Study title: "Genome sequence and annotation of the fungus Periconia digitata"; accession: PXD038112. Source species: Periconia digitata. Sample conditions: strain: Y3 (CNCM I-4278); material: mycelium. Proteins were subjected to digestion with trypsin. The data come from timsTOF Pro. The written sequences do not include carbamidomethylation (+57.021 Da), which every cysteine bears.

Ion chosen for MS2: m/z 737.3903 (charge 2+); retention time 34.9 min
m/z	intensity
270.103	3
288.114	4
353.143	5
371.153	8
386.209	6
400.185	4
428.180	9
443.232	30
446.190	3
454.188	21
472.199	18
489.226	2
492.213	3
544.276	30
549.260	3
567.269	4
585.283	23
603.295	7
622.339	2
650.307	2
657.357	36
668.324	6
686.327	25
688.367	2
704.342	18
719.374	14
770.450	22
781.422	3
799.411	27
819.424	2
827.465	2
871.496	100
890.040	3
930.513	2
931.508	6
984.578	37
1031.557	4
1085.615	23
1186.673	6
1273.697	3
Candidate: (ac)-SASTTITLITGPNR 0.99
Theoretical neutral mass: 1472.7835 Da
Precursor mass error: -11.8 ppm
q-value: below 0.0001
Source protein: Uncharacterized protein (PDIGIT_LOCUS1688, A0A9W4U5R1)
Location: 2-15
Order not shown by the fragments: S1-A2, P12-R14
Ion assignments:
- y3, 386.209
- y4, 443.232
- y5, 544.276
- y6, 657.357
- y7, 770.450
- y8, 871.496
- y9, 984.578
- y10, 1085.615
- y11, 1186.673
- y12, 1273.697
- b3, 288.114
- b6, 603.295
- b7, 704.342
- b9, 930.513
- b10, 1031.557
- b3-H2O, 270.103
- b4-H2O, 371.153
- b5-H2O, 472.199
- b6-H2O, 585.283
- b7-H2O, 686.327
- b8-H2O, 799.411